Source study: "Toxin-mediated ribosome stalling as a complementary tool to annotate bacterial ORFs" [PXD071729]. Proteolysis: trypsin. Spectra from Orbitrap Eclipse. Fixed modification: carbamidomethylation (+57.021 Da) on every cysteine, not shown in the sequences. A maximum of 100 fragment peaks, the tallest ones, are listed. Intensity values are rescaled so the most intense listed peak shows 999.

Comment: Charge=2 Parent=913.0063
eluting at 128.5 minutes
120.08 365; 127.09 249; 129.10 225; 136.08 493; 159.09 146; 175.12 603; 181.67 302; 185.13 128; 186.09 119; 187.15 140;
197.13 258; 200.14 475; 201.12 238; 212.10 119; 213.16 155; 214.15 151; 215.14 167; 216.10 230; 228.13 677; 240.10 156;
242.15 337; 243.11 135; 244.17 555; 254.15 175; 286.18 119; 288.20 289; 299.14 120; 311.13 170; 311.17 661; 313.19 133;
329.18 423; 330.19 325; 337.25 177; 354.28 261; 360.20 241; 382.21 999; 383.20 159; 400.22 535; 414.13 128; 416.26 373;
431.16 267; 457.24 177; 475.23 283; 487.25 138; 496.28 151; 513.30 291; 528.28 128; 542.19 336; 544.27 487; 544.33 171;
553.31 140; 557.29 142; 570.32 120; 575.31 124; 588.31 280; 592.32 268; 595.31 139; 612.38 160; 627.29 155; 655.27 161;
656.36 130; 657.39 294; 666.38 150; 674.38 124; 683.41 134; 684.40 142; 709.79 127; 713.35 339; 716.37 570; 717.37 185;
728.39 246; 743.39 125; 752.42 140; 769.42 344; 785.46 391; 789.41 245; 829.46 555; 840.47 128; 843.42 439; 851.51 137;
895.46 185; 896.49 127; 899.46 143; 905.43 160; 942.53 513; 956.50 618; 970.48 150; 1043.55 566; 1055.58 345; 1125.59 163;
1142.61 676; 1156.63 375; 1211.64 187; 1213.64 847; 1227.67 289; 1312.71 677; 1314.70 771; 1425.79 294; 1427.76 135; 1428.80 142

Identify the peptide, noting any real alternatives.
NLTAIVASVLDAIGQDPK (prob. 0.99)

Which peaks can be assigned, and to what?
mz,ion
382.21,b4-H2O
1213.64,y12
228.13,b2
1312.71,y13
1142.61,y11
311.17,b3-H2O
956.50,y9
244.17,y2
400.22,b4
544.27,y5
200.14,a2
843.42,y8
329.18,b3
1055.58,y10
242.15,internal-AIG
1425.79,y14
513.30,b5
728.39,y7
129.10,y1-H2O
1125.59,y11-NH3
612.38,b6
383.20,b4-NH3
496.28,b5-NH3
666.38,b7-NH3
487.25,y4
851.51,b9-H2O
683.41,b7
528.28,y10^2
286.18,internal-LTA

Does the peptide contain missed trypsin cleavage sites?
It has none.

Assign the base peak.
At m/z 382.21 the ion is b4-H2O, which denotes the first 4 residues (NLTA), charge 1+ after loss of water.

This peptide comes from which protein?
Trehalose 2-sulfotransferase (stf0, O53699), residues 217 to 234.